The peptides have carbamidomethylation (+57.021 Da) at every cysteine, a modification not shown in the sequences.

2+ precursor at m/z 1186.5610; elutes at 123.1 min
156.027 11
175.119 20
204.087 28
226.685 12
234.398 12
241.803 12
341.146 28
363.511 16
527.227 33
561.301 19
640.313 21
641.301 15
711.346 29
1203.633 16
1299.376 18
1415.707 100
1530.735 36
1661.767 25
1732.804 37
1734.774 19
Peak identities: {"y1": 175.119, "b4": 341.146, "b5": 527.227, "y5": 561.301, "b6": 640.313, "b7": 711.346, "y12": 1203.633, "y14": 1415.707, "y15": 1530.735, "y16": 1661.767, "y17": 1732.804}
Call: DPAGWLAMDPDSGQVTAVGTLDR, 90%
Modified residues: none
Elemental formula: C101H158N28O36S
Calculated monoisotopic mass: 2371.1114 Da
Bonds covered: 9 of 22
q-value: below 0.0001

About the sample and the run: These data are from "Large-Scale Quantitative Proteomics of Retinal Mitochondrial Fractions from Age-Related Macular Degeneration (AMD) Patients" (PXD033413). Organism(s): Homo sapiens. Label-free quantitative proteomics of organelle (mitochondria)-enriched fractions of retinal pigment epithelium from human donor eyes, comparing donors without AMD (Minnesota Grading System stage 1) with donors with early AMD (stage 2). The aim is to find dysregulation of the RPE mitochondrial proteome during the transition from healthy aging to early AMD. Conditions of this sample: material: retinal pigment epithelium, organelle-enriched fraction; clinical group: no AMD (Minnesota Grading System stage 1). Digestion enzyme: trypsin. Tandem mass spectra were obtained on Orbitrap Fusion Lumos.